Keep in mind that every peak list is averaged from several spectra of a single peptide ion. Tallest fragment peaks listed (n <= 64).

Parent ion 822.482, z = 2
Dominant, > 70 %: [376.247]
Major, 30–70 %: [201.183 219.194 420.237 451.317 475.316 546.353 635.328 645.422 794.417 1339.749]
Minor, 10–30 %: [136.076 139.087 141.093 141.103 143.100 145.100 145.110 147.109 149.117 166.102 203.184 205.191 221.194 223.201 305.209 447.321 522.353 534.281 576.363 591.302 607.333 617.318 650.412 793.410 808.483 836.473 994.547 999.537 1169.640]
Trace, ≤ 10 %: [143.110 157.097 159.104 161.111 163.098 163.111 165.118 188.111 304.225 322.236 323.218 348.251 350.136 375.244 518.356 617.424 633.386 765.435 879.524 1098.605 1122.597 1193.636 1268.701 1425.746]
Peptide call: [iTRAQ8plex]-AVAVYADQAK[iTRAQ8plex]
Confidence in the match: firm, 99%
Also possible: none
Elemental formula: C60[13C]14H122N18[15N]2O21
Monoisotopic mass: 1642.9504 Da
Intensity explained: 42%
Protein match: Aerobic C4-dicarboxylate transport protein (dctA, P0A830)
Protein positions: 116-125
Stretches of unproven order: none
Peak identities: 376.247: b1, 546.353: b3, 475.316: b2, 645.422: b4, 451.317: y1, 305.209: intact tag, 808.483: b5, 447.321: a2, 999.537: y6, 994.547: b7, 650.412: y3, 136.076: imm(Y), 522.353: y2, 1169.640: y8, 836.473: y5, 633.386: y3-NH3, 348.251: a1, 1268.701: y9, 765.435: y4, 879.524: b6, 1098.605: y7, 1193.636: b9, 1122.597: b8, 617.424: a4, 518.356: a3, 350.136: int YAD

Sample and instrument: Origin (species): Escherichia coli. Ions fragmented via HCD.